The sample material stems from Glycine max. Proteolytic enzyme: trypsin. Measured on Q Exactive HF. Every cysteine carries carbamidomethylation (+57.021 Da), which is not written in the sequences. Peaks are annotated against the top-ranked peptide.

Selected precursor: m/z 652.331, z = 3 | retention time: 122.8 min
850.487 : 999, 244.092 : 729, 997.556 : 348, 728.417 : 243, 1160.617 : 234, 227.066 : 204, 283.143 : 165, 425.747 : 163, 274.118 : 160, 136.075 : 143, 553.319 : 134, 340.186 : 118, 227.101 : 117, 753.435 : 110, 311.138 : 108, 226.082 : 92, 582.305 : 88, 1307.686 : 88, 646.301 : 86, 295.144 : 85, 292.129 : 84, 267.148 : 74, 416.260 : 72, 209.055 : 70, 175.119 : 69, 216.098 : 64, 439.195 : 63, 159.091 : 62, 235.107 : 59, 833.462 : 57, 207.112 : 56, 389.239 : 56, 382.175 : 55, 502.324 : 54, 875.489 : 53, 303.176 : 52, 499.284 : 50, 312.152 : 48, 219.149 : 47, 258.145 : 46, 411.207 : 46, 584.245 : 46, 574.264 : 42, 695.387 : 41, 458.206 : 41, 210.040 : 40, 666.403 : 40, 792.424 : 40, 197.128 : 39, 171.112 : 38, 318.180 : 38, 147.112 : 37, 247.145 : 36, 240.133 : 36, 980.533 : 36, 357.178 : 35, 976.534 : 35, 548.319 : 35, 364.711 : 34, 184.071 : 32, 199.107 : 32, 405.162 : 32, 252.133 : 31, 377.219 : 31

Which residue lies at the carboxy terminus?
It is arginine (R).

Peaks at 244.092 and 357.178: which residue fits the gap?
The residue mass of leucine or isoleucine (L/I) is 113.084, which matches the gap of 113.086.

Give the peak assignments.
175.119	y(1)
303.176	y(2)
416.260	y(3)
553.319	y(4)
666.403	y(5)
753.435	y(6)
377.219	y(6)^2+
850.487	y(7)
425.747	y(7)^2+
997.556	y(8)
499.284	y(8)^2+
1160.617	y(9)
1307.686	y(10)
244.092	b(2)
357.178	b(3)
833.462	y(7)-17
980.533	y(8)-17
226.082	b(2)-18
227.066	b(2)-17
216.098	a(2)
171.112	int IG
207.112	int SF-28
235.107	int SF
240.133	int IGS-18
258.145	int IGS
267.148	int FF-28
274.118	int GSF-18
283.143	int FY-28
292.129	int GSF
295.144	int FF
311.138	int FY
382.175	int SFF
439.195	int GSFF
458.206	int FFY
548.319	int PSLHL
136.075	imm Y

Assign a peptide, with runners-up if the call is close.
1) DQIGSFFYFPSLHLQR (0.99)

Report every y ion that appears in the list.
y1, y2, y3, y4, y5, y6, y7, y8, y9 and y10.

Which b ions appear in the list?
b2 and b3.

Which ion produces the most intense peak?
The identity of the m/z 850.487 peak is y(7): the last 7 residues (PSLHLQR), charge 1+.

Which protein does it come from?
Monocopper oxidase-like protein SKU5 (LOC100788318, I1K0L3), residues 125 to 140 (shared; other genes: 1).